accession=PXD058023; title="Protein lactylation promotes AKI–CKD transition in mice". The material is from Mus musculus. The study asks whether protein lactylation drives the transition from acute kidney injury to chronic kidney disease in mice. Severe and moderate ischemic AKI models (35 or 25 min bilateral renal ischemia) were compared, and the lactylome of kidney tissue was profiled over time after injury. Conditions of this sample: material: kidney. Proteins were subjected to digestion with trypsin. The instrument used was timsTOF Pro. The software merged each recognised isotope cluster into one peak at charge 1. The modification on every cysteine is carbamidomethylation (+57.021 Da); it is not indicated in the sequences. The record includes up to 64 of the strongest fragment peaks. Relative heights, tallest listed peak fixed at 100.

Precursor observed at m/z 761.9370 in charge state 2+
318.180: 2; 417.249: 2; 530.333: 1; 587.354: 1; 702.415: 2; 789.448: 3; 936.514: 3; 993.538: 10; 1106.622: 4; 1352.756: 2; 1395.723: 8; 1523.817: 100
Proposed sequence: GIFVIGFSYPVVPK (confidence 99%)
Modifications: none
Formula: C77H115N15O17
Calculated mass: 1521.8595 Da
Bonds covered: 7 of 13
Protein's organism: Mus musculus
Neutral mass: 1521.859 Da
Residues the ladder does not order: G1-I2, Y9-K14
Assigned peaks:
993.538	y9
1106.622	y10
936.514	y8
789.448	y7
417.249	b4
318.180	b3
1352.756	y12
702.415	y6
587.354	b6
530.333	b5